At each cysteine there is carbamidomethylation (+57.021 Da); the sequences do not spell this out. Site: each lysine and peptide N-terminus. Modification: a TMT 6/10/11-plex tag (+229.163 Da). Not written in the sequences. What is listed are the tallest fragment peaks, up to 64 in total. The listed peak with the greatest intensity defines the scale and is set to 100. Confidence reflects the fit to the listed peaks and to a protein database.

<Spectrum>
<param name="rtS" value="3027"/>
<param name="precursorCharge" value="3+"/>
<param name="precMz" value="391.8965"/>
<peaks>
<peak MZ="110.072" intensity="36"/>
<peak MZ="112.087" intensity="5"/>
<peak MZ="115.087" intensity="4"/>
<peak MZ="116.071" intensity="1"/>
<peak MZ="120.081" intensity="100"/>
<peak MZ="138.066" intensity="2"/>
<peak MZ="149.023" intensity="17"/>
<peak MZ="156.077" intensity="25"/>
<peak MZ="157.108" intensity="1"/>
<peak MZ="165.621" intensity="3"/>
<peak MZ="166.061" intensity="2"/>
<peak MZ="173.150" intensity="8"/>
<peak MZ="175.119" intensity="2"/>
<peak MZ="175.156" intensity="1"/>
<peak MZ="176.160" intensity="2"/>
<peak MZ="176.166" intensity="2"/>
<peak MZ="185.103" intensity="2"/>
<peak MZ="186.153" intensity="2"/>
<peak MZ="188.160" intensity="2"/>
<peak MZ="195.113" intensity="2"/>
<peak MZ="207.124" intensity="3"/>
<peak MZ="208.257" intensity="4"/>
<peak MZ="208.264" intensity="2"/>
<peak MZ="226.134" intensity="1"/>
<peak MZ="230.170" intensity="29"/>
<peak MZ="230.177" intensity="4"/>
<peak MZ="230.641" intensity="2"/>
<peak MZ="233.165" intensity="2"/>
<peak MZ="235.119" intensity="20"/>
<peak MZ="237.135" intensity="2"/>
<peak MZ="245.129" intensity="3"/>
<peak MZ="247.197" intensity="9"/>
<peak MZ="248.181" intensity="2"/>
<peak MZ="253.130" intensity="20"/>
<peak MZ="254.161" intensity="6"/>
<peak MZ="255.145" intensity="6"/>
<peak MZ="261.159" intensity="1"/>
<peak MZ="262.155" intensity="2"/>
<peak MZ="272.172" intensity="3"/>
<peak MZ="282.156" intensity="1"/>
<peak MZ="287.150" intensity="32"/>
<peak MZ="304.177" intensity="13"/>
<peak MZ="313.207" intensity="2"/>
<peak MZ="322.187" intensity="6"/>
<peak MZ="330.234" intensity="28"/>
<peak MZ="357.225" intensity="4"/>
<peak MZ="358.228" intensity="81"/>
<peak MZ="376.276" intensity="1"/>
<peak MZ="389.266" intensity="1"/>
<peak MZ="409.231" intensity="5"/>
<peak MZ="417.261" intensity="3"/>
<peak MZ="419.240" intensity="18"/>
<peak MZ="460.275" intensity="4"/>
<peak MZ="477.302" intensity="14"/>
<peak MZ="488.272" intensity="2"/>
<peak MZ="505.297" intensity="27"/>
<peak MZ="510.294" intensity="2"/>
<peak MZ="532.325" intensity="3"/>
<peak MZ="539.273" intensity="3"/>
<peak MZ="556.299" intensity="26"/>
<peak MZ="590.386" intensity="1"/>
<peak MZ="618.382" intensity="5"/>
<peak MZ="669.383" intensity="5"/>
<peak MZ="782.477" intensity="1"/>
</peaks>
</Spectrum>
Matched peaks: imm H at 110.072, imm R-NH3 at 112.087, imm F at 120.081, y1-H2O at 138.066, y1 at 156.077, intact tag at 230.170, internal FL-CO at 233.165, y2-H2O at 235.119, y2 at 253.130, internal RP at 254.161, internal FL at 261.159, internal FR at 304.177, a1 at 330.234, b1 at 358.228, y3 at 409.231, internal LFR at 417.261, a2 at 477.302, b2-NH3 at 488.272, b2 at 505.297, y4-NH3 at 539.273, y4 at 556.299, a3 at 590.386, b3 at 618.382, y5 at 669.383
Candidates, best first:
1. QFLFRPH, 0.99
Molecular formula: C54[13C]4H85N14[15N]O11; Calculated mass: 1172.6658 Da; Explained intensity: 73%; Backbone bonds with an ion: 6 of 6; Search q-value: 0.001; From protein: Ubiquitin-like modifier-activating enzyme 6 (UBA6, A0AVT1); Residues: 509-515; Protein's organism: Homo sapiens; Precursor neutral mass: 1172.668 Da

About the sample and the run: The material is from Homo sapiens. Sample details: run type: fraction series; material: cells; fraction: 8. The proteins were cleaved with trypsin. Which instrument and fragmentation? Q Exactive HF and HCD.